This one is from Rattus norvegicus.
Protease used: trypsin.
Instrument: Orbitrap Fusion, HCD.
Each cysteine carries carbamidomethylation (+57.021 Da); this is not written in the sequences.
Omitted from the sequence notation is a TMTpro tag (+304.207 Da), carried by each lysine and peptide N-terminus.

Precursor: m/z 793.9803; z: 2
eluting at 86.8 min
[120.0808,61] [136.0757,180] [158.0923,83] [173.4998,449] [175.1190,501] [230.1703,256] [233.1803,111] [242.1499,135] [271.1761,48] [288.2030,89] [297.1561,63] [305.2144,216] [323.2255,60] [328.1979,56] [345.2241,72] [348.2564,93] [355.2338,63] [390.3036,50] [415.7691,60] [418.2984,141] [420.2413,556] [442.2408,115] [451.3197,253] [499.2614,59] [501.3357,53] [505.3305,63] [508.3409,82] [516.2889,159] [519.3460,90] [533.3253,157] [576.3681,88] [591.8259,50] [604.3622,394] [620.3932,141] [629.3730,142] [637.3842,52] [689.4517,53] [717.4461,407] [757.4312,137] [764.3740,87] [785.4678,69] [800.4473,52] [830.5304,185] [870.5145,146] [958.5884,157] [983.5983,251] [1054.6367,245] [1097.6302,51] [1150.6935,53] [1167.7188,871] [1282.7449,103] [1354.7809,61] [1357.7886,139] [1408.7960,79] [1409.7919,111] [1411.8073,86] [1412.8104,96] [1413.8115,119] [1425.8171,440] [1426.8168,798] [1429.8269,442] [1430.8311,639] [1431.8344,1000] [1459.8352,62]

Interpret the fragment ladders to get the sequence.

The precursor has m/z 793.9803 and charge 2+, which gives a neutral mass of 1585.946 Da.

Stepping through the y ions from the C-terminus, beginning from water plus a proton (19.018):
y1 175.1190: +156.1012 = R
y2 288.2030: +113.0840 = L/I
y3 345.2241: +57.0211 = G
y5 516.2889: +171.0648 = maybe G + N; order not shown
y6 629.3730: +113.0841 = L/I
y7 757.4312: +128.0582 = Q
y8 870.5145: +113.0833 = L/I
y9 983.5983: +113.0838 = L/I
y10 1054.6367: +71.0384 = A
y11 1167.7188: +113.0821 = L/I
MH+ - last y ion: 419.23 = D with the terminal +304.21

b ladder from the N-terminus, baseline proton = 1.007:
b1 420.2413: +419.2340 = D with the terminal +304.21
b2 533.3253: +113.0840 = L/I
b3 604.3622: +71.0369 = A
b4 717.4461: +113.0839 = L/I
b5 830.5304: +113.0843 = L/I
b6 958.5884: +128.0580 = Q

Putting the steps together: DLALLQL(171.0648 Da)GLR. This is not a full sequence. L = Leu or Ile.

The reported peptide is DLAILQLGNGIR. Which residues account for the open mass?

171.0648: GN, 171.064 by calculation
Its calculated mass is 1585.948 Da, and the precursor gives 1585.946.

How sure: very strong, 99%
Annotated peaks:
* 175.1190 = y1+
* 288.2030 = y2+
* 345.2241 = y3+
* 516.2889 = y5+
* 629.3730 = y6+
* 757.4312 = y7+
* 870.5145 = y8+
* 983.5983 = y9+
* 1054.6367 = y10+
* 1167.7188 = y11+
* 420.2413 = b1+
* 533.3253 = b2+
* 604.3622 = b3+
* 717.4461 = b4+
* 830.5304 = b5+
* 958.5884 = b6+
* 158.0923 = y1-NH3+
* 271.1761 = y2-NH3+
* 328.1979 = y3-NH3+
* 442.2408 = y4-NH3+
* 499.2614 = y5-NH3+
* 1150.6935 = y11-NH3+
* 505.3305 = a2+
* 576.3681 = a3+
* 689.4517 = a4+
* 785.4678 = parent-NH3++
* 242.1499 = internal-LQ
* 355.2338 = internal-ILQ
* 305.2144 = whole tag